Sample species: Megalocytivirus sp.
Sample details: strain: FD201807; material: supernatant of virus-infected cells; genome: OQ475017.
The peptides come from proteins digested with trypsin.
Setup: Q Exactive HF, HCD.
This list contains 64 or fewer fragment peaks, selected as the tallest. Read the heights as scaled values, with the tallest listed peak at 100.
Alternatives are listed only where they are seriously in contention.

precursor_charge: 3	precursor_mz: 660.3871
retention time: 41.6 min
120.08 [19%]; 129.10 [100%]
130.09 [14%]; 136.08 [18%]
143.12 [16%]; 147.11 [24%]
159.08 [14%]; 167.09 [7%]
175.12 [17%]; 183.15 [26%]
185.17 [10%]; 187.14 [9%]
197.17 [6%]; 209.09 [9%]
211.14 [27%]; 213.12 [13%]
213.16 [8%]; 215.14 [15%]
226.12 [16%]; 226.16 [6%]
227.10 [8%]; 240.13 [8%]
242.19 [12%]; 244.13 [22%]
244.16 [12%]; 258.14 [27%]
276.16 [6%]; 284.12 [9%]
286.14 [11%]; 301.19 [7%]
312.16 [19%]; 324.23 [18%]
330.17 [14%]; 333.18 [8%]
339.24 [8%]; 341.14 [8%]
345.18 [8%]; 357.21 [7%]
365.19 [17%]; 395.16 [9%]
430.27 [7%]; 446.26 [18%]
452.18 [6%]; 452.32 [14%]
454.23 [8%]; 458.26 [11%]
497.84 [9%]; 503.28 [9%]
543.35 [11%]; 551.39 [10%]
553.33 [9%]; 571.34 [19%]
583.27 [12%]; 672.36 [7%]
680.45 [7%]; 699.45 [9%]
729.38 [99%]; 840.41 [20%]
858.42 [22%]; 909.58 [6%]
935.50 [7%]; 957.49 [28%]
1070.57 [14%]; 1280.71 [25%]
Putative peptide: KDTIIKPLLVEPE[+57.0215]GLEK (prob. 0.65) / KDTIIKPLLVEPEGLE[+57.0215]K (prob. 0.15)
Observed mass: 1978.139 Da
Fragment ions (first sequence): y1+ +K at 147.11; y2+ +E at 276.16; y4+ +GL at 446.26; y6+ +PE[+57.0215] at 729.38; y6++ at 365.19; y7+ +E at 858.42; y8+ +V at 957.49; y9+ +L at 1070.57; y11+ +PL at 1280.71; b2+ +KD at 244.13; b3+ +T at 345.18; b4+ +I at 458.26; b5+ +I at 571.34; b6+ +K at 699.45; b8+ +PL at 909.58; y1-H2O+ at 129.10; y1-NH3+ at 130.09; y2-H2O+ at 258.14; y7-H2O+ at 840.41; b2-H2O+ at 226.12; b2-NH3+ at 227.10; b5-H2O+ at 553.33; a4+ at 430.27; a5+ at 543.35; internal PL-CO at 183.15; internal LV-CO at 185.17; internal TI-CO at 187.14; internal PL at 211.14; internal LV at 213.16; internal TI at 215.14; internal KP at 226.16; internal IK at 242.19; internal PE[+57.0215] at 284.12; internal DTI-H2O at 312.16; internal PLL at 324.23; internal DTI at 330.17; internal IKP at 339.24; internal PE[+57.0215]G at 341.14; internal IIKP at 452.32; internal PE[+57.0215]GL at 454.23; internal PE[+57.0215]GLE at 583.27